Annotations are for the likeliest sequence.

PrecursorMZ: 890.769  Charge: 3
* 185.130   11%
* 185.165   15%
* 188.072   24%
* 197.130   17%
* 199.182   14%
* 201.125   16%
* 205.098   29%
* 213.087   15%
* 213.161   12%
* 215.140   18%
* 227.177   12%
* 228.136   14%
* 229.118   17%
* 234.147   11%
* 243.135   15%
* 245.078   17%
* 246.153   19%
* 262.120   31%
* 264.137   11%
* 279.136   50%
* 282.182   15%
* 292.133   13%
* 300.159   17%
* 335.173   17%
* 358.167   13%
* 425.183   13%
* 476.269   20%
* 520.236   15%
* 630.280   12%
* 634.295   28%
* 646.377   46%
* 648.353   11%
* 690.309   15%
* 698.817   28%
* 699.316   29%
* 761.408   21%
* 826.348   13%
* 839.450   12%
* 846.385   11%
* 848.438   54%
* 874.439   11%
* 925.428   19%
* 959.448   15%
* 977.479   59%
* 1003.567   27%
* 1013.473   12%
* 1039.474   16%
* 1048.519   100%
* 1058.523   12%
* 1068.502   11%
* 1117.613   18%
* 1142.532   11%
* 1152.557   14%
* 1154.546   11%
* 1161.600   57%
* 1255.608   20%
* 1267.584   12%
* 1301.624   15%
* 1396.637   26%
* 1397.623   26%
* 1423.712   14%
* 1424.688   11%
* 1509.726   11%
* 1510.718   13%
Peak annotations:
- y4+, 476.27
- y6+ +GI, 646.38
- y7+ +D, 761.41
- y8+ +S, 848.44
- y9+ +E, 977.48
- y10+ +A, 1048.52
- y11+ +I, 1161.60
- b2+ +IE, 243.14
- b7+, 826.35
- b8+ +V, 925.43
- b9+ +N, 1039.47
- b9++, 520.24
- b10+ +L, 1152.56
- b11+ +D, 1267.58
- b11++, 634.30
- b12+ +E, 1396.64
- b12++, 698.82
- b13+ +I, 1509.73
- b12-NH3++, 690.31
- b21-H2O++, 1154.55
- a2+, 215.14
- int(IA), 185.13
- int(II-CO), 199.18
- int(LD-CO), 201.13
- int(II), 227.18
- int(NL), 228.14
- int(LD), 229.12
- int(DE), 245.08
- b12++ 13C, 699.32
- b13+ 13C, 1510.72
Match: IENHQGM(ox)VNLDEIIAESDGIMVAR [firm]
Mods: oxidation on M7 | Formula: C111H184N32O40S2 | Share of listed intensity explained: 56% | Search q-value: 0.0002 | Order taken from the database: I1-E2, N3-M7, G19-I20, M21-R24

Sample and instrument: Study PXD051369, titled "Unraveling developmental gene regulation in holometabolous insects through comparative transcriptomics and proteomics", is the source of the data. The sample material stems from Bombyx mori. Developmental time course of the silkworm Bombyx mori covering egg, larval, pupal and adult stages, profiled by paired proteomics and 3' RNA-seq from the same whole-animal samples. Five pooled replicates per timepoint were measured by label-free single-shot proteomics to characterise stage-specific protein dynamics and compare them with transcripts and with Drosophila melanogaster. Recorded for this sample: material: whole animal; time: egg, freshly laid (white); stage: egg. Protease used: trypsin. Instrument = Orbitrap Exploris 480; fragmentation = HCD.